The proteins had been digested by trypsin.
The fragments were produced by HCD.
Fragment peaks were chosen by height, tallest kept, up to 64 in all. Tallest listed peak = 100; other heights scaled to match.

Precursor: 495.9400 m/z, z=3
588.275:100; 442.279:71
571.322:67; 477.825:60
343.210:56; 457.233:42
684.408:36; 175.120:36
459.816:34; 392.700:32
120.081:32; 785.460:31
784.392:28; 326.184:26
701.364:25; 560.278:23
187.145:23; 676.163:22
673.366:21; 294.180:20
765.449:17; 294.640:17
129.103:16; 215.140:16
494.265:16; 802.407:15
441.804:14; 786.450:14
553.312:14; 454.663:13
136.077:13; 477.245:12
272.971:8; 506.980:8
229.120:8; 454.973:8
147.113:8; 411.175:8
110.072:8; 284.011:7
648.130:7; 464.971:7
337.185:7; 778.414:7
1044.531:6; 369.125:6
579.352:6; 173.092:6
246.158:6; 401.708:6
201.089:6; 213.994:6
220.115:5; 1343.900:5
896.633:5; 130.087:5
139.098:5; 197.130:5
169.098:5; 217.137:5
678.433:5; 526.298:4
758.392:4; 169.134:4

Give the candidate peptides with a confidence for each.
RHYMITLEVPAR
How sure: 99%

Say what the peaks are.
{"110.072": "Imm-H", "136.077": "Imm-Y", "169.098": "int(PA)", "169.134": "int(VP-CO)", "175.120": "y1", "187.145": "int(IT-CO)", "197.130": "int(VP)", "215.140": "int(IT)", "220.115": "b3-H2O^2+", "229.120": "b3^2+", "246.158": "y2", "294.640": "b4^2+", "326.184": "y3-NH3", "343.210": "y3", "392.700": "b6-H2O^2+", "401.708": "b6^2+", "442.279": "y4", "457.233": "b3", "553.312": "y5-H2O", "560.278": "a4", "571.322": "y5", "588.275": "b4", "673.366": "a5", "684.408": "y6", "701.364": "b5", "784.392": "b6-H2O", "785.460": "y7", "802.407": "b6", "1044.531": "b8"}

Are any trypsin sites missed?
The number of missed sites is 1: after R1.